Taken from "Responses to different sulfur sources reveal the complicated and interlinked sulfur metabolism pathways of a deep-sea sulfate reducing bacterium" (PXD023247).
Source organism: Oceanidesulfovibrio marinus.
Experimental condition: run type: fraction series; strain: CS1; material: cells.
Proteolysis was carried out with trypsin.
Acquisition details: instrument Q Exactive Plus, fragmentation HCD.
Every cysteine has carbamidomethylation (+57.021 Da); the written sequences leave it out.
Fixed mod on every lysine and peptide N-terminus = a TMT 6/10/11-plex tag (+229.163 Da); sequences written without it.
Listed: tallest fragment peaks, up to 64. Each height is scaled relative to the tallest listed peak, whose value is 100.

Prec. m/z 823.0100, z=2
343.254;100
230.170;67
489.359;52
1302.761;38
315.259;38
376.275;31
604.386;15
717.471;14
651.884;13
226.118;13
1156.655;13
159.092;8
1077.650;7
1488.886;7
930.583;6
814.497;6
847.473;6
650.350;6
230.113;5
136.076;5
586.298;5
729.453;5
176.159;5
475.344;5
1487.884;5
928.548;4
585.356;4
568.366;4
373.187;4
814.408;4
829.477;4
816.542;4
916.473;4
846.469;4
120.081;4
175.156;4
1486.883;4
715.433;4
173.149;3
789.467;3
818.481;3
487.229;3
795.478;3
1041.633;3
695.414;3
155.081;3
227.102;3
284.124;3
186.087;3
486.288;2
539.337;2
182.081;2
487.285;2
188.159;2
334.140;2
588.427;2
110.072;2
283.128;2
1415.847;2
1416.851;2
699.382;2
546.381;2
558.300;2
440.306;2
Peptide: LPQFNVIDLK
Posterior probability: 99%
Formula: C72[13C]8H131N15[15N]2O19; Theoretical neutral mass: 1644.0016 Da; Mass error: +2.3 ppm; Order not fixed by the main ion series: none
Fragment assignments: 120.08 -> immonium F, 226.12 -> int(PQ), 230.17 -> tag ion, 315.26 -> a1, 343.25 -> b1, 373.19 -> int(PQF), 376.28 -> y1, 440.31 -> b2, 487.23 -> int(PQFN), 489.36 -> y2, 568.37 -> b3, 586.30 -> int(PQFNV), 604.39 -> y3, 651.88 -> y9++, 699.38 -> int(PQFNVI), 715.43 -> b4, 717.47 -> y4, 814.50 -> precursor-NH3++, 816.54 -> y5, 829.48 -> b5, 928.55 -> b6, 930.58 -> y6, 1041.63 -> b7, 1077.65 -> y7, 1156.66 -> b8, 1302.76 -> y9